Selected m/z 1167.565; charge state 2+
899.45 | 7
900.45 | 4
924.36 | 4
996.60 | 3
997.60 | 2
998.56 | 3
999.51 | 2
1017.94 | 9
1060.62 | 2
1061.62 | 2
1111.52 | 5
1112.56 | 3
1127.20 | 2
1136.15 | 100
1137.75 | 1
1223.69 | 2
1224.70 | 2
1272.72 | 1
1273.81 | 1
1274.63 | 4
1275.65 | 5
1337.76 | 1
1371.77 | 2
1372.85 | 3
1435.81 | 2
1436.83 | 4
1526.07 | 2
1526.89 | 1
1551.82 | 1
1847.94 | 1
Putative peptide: [TMT6plex]-C[Carbamidomethyl]YC[Carbamidomethyl]ADVIYPM[Oxidation]AVVATAER
Reliability: 90%
Formula: C98[13C]4H161N24[15N]O31S3
Calculated monoisotopic mass: 2333.1057 Da
From protein: mRNA export factor RAE1 (RAE1, P78406)
Protein's organism: Homo sapiens
Neutral mass: 2333.115 Da
Peak labels: {"899.45": "b5", "900.45": "b5 iso1", "998.56": "b6", "999.51": "b6 iso1", "1060.62": "y10", "1111.52": "b7", "1112.56": "b7 iso1", "1274.63": "b8", "1371.77": "b9"}

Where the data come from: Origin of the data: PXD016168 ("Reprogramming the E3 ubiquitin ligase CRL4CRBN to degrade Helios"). The sample was sourced from Homo sapiens. Sample conditions: run type: fraction series; strain: Jurkat; material: cells; health: T-cell acute lymphoblastic leukemia cell line; time: 4 hours; tmt channels: vehicle (DMSO) x3, ALV1 1 µM, ALV2 1 µM; fraction: 15. Cleaved with trypsin. The instrument was Orbitrap Fusion Lumos, and the fragmentation method was CID. Fragment masses are of low resolution, good to about 0.5 m/z.